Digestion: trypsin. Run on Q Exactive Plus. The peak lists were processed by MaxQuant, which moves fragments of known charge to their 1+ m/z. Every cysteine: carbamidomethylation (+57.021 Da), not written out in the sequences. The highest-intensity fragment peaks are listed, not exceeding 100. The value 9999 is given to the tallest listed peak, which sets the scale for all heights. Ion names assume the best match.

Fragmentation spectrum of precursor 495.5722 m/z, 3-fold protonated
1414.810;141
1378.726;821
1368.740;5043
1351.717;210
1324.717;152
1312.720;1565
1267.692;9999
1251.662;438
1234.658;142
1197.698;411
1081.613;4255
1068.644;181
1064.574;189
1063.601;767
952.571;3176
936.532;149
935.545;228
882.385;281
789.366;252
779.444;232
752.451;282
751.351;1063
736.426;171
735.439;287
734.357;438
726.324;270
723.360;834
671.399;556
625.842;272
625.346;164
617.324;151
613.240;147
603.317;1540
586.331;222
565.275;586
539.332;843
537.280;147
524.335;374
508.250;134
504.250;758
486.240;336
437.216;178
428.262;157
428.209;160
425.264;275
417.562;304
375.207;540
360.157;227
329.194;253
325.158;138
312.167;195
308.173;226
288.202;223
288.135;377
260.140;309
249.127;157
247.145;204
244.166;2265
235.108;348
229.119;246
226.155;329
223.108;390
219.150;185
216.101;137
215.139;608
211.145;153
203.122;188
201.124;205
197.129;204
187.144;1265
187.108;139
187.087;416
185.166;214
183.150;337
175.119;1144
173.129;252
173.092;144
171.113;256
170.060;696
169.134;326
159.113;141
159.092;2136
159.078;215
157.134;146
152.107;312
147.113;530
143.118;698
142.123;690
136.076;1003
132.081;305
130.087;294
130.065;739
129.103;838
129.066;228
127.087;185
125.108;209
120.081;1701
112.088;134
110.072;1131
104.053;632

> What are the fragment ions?
147.113 (y1 +K) | 244.166 (y2 +P) | 375.207 (y3 +M) | 504.250 (y4 +E) | 603.317 (y5 +V) | 734.357 (y6 +M) | 171.113 (b2 +GL) | 308.173 (b3 +H) | 437.216 (b4 +E) | 508.250 (b5 +A) | 565.275 (b6 +G) | 751.351 (b7 +W) | 882.385 (b8 +M) | 129.103 (y1-H2O) | 130.087 (y1-NH3) | 226.155 (y2-H2O) | 486.240 (y4-H2O) | 143.118 (a2) | 537.280 (a6) | 723.360 (a7) | 360.157 (internal MVE) | 104.053 (imm. M) | 110.072 (imm. H) | 159.092 (imm. W)

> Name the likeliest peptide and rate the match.
GLHEAGWMVEMPK [99%]